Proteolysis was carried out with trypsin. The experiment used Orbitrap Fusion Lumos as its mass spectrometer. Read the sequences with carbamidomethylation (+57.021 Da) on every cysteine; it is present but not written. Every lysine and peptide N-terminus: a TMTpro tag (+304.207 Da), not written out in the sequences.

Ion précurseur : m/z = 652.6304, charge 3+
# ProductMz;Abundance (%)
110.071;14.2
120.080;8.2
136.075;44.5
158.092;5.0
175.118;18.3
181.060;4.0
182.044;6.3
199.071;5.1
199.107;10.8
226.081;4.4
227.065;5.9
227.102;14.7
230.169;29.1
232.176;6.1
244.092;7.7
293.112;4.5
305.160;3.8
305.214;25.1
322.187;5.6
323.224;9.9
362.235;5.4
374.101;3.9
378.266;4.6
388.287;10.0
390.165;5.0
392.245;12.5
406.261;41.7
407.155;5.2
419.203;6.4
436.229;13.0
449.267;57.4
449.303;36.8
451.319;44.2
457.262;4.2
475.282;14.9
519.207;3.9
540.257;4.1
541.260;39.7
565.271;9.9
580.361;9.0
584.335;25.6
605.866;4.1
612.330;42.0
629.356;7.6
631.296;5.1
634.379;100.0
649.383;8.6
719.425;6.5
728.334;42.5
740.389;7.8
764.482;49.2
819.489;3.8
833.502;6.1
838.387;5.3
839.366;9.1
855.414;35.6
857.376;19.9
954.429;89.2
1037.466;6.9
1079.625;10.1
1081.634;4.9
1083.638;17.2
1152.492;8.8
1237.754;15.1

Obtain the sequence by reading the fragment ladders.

Precursor m/z 652.6304 at 3+ works out to 1954.869 Da neutral mass.

y series, C-terminal end first, starting from the mass of water plus a proton (19.018):
y1 175.118: +156.100 = R
y2 322.187: +147.069 = F
y3 436.229: +114.042 = N
y4 565.271: +129.042 = E
y5 728.334: +163.063 = Y
y6 857.376: +129.042 = E
y7 954.429: +97.053 = P
Remaining mass between the last y ion and MH+: 1001.45 = residues not identified by this step

b ions read from the N-terminal end; the starting point is a proton (1.007):
b1 392.245: +391.238 = S with the terminal +304.21
b2 449.267: +57.022 = G
b3 612.330: +163.063 = Y
b4 740.389: +128.059 = Q
b5 855.414: +115.025 = D

From b 855.414, y 954.429 and the neutral mass: 147.04 = M(+15.99)

The peptide comes out as SGYQDM(ox)PEYENFR, calculated mass 1954.869 Da.

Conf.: 99%
Ion assignments: 120.080 -> imm. F, 136.075 -> imm. Y, 158.092 -> y1-NH3, 175.118 -> y1, 199.107 -> int PE-CO, 227.102 -> int PE, 244.092 -> int QD, 293.112 -> int EY, 305.160 -> y2-NH3, 305.214 -> tag ion, 322.187 -> y2, 390.165 -> int PEY, 392.245 -> b1, 407.155 -> int YQD, 419.203 -> y3-NH3, 436.229 -> y3, 449.267 -> b2, 519.207 -> int PEYE, 565.271 -> y4, 584.335 -> a3, 612.330 -> b3, 631.296 -> prec-CH4SO 3+, 728.334 -> y5, 740.389 -> b4, 838.387 -> b5-NH3, 839.366 -> y6-H2O, 855.414 -> b5, 857.376 -> y6, 954.429 -> y7, 1037.466 -> y8-CH4SO, 1152.492 -> y9-CH4SO